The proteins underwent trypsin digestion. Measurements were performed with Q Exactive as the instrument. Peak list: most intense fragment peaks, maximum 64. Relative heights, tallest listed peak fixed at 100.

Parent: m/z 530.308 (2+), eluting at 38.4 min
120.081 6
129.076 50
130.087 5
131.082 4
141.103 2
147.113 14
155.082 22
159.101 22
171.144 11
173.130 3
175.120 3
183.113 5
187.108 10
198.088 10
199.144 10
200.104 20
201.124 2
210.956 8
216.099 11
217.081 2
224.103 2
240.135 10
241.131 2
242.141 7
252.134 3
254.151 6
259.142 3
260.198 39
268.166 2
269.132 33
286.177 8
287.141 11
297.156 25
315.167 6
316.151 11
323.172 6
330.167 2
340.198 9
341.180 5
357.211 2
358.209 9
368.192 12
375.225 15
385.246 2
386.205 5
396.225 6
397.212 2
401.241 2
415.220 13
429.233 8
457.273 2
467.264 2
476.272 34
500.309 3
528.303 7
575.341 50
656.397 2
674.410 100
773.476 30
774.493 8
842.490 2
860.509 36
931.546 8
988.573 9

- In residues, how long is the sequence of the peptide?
  It has 11 residues.

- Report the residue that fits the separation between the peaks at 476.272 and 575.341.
  The gap equals 99.069 and corresponds to valine (V), which has a residue mass of 99.068.

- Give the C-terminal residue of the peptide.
  Lysine (K)

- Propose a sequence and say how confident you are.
  AGASVVVTDLK (99%)

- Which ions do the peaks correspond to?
  y1-NH3 130.087; y1 147.113; internal-VT-CO 173.130; internal-VT-H2O 183.113; internal-SV 187.108; internal-GAS-H2O 198.088; internal-VV 199.144; b3 200.104; internal-VT 201.124; internal-GAS 216.099; internal-TD 217.081; y2 260.198; internal-SVV-H2O 268.166; internal-SVV 286.177; internal-GASV 315.167; internal-VTD 316.151; internal-TDL 330.167; y3-H2O 357.211; a5 358.209; b5-H2O 368.192; y3 375.225; internal-SVVV 385.246; b5 386.205; internal-VVTD 415.220; internal-VTDL 429.233; y9-H2O++ 457.273; b6-H2O 467.264; y4 476.272; y5 575.341; y6-H2O 656.397; y6 674.410; y7 773.476; y8 860.509; y9 931.546; y10 988.573

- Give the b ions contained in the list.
  b3 and b5.

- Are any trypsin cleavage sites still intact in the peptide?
  Count: 0.